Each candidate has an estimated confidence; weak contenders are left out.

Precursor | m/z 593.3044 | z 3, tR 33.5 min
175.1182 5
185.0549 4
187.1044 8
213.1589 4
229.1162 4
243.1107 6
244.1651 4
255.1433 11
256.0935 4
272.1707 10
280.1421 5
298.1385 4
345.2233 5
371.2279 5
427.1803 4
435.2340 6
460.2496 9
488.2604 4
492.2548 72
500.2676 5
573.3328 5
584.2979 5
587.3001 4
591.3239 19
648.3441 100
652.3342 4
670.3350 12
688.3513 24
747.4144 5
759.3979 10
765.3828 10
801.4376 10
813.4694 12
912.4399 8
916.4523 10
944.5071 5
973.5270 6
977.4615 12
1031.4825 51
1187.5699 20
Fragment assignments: 175.1182 [y1], 272.1707 [y2], 435.2340 [y3], 492.2548 [y4], 591.3239 [y5], 648.3441 [y6], 747.4144 [y7], 977.4615 [y9], 371.2279 [b3], 500.2676 [b4], 587.3001 [b5], 688.3513 [b6], 801.4376 [b7], 916.4523 [b8], 1031.4825 [b9], 1187.5699 [b11], 255.1433 [y2-NH3], 670.3350 [b6-H2O], 229.1162 [int(ID)]
Top hit: KEIESTIDDVGVGYPR, probability 99%
Modified residues: none; Chemical formula: C77H124N20O28; Mass error: +1.1 ppm; Share of listed intensity explained: 75%

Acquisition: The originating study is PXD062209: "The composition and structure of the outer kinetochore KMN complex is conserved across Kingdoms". The specimen is from Arabidopsis thaliana. The sample: material: cell suspension culture; extract: GSrhino affinity purification, on-bead digest. Enzyme: trypsin. Instrument: Q Exactive.